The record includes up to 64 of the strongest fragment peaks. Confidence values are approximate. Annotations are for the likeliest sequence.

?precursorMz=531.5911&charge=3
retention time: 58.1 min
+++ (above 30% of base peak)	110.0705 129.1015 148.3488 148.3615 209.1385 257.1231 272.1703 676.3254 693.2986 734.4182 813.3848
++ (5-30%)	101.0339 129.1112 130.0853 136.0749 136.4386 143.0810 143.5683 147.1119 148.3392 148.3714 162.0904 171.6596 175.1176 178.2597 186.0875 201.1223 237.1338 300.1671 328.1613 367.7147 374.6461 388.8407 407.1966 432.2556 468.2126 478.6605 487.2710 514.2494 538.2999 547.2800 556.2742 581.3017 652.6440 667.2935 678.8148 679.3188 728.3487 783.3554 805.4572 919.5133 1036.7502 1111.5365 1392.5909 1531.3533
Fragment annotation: 175.1176 is y1 | 432.2556 is y4 | 547.2800 is y5 | 676.3254 is y6 | 813.3848 is y7 | 407.1966 is y7++ | 1111.5365 is y10 | 556.2742 is y10++ | 678.8148 is y12++ | 728.3487 is y13++ | 237.1338 is b2 | 667.2935 is b6 | 209.1385 is a2 | 110.0705 is immonium H | 129.1112 is immonium R | 679.3188 is y12++ isotope
Candidate peptides:
* HVNMGQIHEDSIGR (prob. 99%)
Modified residues: none
Chemical formula: C65H105N23O22S
Matched intensity: 34%
Bond coverage: 9 of 13
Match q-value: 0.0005
Order not fixed by the main ion series: N3-M4, G5-Q6, S11-G13

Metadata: Recorded for this sample: organism: Saccharomyces cerevisiae. The digest was prepared with trypsin. Peptide fragmentation: HCD.